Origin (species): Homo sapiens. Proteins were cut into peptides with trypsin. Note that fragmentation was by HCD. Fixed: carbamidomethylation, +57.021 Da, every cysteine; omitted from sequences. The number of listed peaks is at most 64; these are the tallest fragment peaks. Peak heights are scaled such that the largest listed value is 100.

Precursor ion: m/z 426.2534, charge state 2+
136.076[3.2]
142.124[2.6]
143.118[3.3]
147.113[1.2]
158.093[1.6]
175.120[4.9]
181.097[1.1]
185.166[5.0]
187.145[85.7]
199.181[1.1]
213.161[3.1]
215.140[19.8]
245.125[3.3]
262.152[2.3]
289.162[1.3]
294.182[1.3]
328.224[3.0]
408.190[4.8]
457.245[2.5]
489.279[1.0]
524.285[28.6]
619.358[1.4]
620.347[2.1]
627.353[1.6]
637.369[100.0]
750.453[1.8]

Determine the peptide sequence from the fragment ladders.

The precursor has m/z 426.2534 and charge 2+, which gives a neutral mass of 850.492 Da.

In the y series, reading runs from the C-terminus and begins at water plus a proton (19.018):
y1 175.120: +156.102 = R
y2 262.152: +87.032 = S
y4 524.285: +262.133 = maybe V + Y; order not shown
y5 637.369: +113.084 = L/I
y6 750.453: +113.084 = L/I
Last y ion to whole peptide (MH+): 101.05 = T

Take a proton (1.007) as the start and read the b series from the N-terminus:
b2 215.140: +214.133 = maybe L/I + T; order not shown
b3 328.224: +113.084 = L/I

Together the steps give TLL<gap 262.133>SR, with each open stretch written as its mass. Each L may be isoleucine.

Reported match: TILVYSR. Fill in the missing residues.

The gap of 262.133 is VY, calculated 262.132.
Calculated mass 850.491 Da; observed 850.492 Da.

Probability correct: 0.99
What each peak is: 136.076 Imm-Y; 158.093 y1-17; 175.120 y1; 185.166 int(LV-28); 187.145 a2; 213.161 int(LV); 215.140 b2; 245.125 y2-17; 262.152 y2; 328.224 b3; 408.190 y3-17; 524.285 y4; 619.358 y5-18; 620.347 y5-17; 637.369 y5; 750.453 y6